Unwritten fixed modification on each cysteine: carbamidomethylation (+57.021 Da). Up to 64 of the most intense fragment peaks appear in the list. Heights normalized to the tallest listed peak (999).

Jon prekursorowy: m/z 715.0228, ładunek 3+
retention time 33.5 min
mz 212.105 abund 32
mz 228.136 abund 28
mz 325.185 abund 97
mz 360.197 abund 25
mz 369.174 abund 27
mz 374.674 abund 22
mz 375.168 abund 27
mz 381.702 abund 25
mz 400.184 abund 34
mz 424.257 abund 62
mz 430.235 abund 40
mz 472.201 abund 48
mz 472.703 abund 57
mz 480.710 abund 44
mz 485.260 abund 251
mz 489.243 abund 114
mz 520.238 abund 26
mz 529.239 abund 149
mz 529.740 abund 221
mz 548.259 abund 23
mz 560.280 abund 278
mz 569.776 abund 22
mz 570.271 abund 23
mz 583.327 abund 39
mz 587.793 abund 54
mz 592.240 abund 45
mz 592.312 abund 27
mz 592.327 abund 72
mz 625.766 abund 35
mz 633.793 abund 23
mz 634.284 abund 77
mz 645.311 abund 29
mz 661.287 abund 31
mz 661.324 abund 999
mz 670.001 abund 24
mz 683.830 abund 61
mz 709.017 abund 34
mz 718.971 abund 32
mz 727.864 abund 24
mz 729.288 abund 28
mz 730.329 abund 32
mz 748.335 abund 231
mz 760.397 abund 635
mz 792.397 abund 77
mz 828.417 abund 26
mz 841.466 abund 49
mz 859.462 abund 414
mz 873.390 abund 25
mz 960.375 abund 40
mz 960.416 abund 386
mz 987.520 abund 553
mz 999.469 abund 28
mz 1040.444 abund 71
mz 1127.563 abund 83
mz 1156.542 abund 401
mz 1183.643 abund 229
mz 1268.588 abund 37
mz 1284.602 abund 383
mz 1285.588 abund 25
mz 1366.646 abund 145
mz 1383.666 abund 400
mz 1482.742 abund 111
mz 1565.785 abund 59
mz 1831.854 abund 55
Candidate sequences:
1) RNEFNSPDPVQVVTAEQGR (confidence 99%)
PTMs: none
Molecular formula: C90H143N29O32
Calculated monoisotopic mass: 2142.0454 Da
Error: +0.5 ppm
Share of listed intensity explained: 86%
Bonds covered: 10 of 18
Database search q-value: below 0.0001
Measured neutral mass: 2142.047 Da
Peak identities: 228.136: internal VQ | 325.185: internal PVQ | 360.197: y3 | 374.674: b6++ | 424.257: internal PVQV | 430.235: y8++ | 472.201: b8-NH3++ | 472.703: b8-NH3++ isotope | 480.710: b8++ | 485.260: y9-H2O++ | 489.243: y4 | 520.238: b9-H2O++ | 529.239: b9++ | 560.280: y5 | 569.776: b10-H2O++ | 583.327: y11-H2O++ | 592.327: y11++ | 633.793: b11-H2O++ | 634.284: b11-NH3++ | 661.324: y6 | 683.830: b12-NH3++ | 709.017: precursor-H2O+++ | 730.329: b6-H2O | 748.335: b6 | 760.397: y7 | 792.397: b14++ | 859.462: y8 | 960.416: b8 | 987.520: y9 | 1040.444: b9-NH3 | 1156.542: b10 | 1183.643: y11 | 1284.602: b11 | 1366.646: b12-NH3 | 1383.666: b12 | 1482.742: b13 | 1565.785: b14-H2O

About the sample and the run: The analysed material came from Caulobacter vibrioides NA1000. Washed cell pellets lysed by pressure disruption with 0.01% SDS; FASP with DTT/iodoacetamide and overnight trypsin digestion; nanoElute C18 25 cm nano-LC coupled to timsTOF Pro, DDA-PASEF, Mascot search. Experimental condition: strain: NA1000; material: whole cells. Digestion protease: trypsin. Recorded on timsTOF Pro.